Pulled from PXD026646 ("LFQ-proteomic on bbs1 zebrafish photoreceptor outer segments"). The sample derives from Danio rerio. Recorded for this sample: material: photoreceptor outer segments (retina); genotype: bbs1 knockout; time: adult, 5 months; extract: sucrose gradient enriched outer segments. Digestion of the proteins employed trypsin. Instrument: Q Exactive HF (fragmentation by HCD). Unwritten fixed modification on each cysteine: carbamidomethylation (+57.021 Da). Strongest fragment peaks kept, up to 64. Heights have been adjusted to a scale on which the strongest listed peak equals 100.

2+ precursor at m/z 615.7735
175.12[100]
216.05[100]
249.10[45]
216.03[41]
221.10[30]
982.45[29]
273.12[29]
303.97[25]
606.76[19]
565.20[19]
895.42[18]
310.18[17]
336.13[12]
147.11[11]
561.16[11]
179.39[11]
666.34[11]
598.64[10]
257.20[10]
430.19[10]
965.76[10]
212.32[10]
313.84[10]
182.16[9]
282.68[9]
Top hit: (-17.03)-QHSNDVQEYK (99%)
Modified residues: cyclisation to pyroglutamate on the N-terminus
Elemental formula: C52H75N15O20
Theoretical neutral mass: 1229.5313 Da
Mass error: +0.9 ppm
Backbone bonds with an ion: 5 of 9
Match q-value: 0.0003
From protein: NADH dehydrogenase [ubiquinone] 1 subunit C1, mitochondrial (ndufc1, A0A0R4IV80)
Position in protein: 54-63
Neutral mass: 1229.532 Da
Order not fixed by the main ion series: Q1-H2, N4-D5, V6-E8
Fragment matches:
  147.11 y1
  310.18 y2
  666.34 y5
  895.42 y7
  982.45 y8
  249.10 b2
  336.13 b3
  565.20 b5
  221.10 a2
  606.76 parent-H2O²⁺